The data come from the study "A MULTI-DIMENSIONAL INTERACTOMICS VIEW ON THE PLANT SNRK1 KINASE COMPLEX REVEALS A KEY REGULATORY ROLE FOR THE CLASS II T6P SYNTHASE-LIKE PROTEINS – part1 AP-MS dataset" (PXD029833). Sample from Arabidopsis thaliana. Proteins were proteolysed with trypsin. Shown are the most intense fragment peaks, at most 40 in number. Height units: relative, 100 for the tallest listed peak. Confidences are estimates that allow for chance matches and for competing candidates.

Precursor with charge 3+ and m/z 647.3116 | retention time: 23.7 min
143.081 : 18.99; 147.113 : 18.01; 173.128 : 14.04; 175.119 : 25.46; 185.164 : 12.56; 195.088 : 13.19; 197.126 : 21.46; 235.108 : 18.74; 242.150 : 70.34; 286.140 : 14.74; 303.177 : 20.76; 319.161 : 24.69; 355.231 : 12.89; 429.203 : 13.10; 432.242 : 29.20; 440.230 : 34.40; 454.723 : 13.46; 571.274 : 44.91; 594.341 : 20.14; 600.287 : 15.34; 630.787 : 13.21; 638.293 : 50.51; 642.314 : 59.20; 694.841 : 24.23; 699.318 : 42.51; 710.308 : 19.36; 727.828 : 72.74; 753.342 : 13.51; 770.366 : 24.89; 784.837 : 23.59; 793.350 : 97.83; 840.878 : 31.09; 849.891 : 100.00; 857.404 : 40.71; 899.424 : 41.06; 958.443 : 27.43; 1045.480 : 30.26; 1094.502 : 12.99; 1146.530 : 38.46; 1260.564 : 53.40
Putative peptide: AAVLMGHNTSTSQAMHQR (prob. 99%)
PTMs: none | Molecular formula: C78H130N28O26S2 | Calculated monoisotopic mass: 1938.9152 Da | Bond coverage: 16 of 17 | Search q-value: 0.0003 | Neutral mass: 1938.913 Da
Fragment annotation: [(143.081, "b2"), (175.119, "y1"), (195.088, "int. GH"), (242.150, "b3"), (286.140, "y4²⁺"), (303.177, "y2"), (355.231, "b4"), (429.203, "y7²⁺"), (440.230, "y3"), (571.274, "y4"), (630.787, "y11²⁺"), (642.314, "y5"), (699.318, "y12²⁺"), (727.828, "y13²⁺"), (753.342, "y6-NH3"), (770.366, "y6"), (784.837, "y14-NH3²⁺"), (793.350, "y14²⁺"), (840.878, "y15-H2O²⁺"), (849.891, "y15²⁺"), (857.404, "y7"), (899.424, "y16²⁺"), (958.443, "y8"), (1045.480, "y9"), (1146.530, "y10"), (1260.564, "y11")]